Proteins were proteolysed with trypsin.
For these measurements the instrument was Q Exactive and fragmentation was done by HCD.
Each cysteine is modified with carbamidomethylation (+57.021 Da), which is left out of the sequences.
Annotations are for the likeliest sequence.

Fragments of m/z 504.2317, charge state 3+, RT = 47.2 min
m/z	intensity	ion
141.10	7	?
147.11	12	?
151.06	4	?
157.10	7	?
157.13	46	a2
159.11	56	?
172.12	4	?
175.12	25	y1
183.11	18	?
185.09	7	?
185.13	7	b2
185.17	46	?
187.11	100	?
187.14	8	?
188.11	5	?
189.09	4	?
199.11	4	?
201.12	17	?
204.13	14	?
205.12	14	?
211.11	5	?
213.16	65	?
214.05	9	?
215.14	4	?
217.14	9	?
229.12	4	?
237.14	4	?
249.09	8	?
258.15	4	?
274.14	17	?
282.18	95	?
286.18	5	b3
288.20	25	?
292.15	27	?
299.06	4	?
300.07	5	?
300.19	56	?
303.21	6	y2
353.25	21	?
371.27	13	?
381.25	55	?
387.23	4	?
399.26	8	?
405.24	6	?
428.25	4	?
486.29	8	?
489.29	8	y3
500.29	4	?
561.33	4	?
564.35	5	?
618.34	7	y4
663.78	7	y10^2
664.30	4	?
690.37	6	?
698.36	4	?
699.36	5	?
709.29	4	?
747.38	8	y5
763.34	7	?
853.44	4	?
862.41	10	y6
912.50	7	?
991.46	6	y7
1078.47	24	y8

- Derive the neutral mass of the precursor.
  The value is 1509.673 Da, the product of (m/z − 1.00728) and 3.

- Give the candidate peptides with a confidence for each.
  * AITM(ox)SEDEEWKR - almost certain

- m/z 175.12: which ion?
  The m/z 175.12 peak is y1, meaning the last residue (R), charge 1+.

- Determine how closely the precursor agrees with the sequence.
  The mass error is -2.4 ppm, as the calculated m/z is 504.2329.

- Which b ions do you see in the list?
  b2 and b3.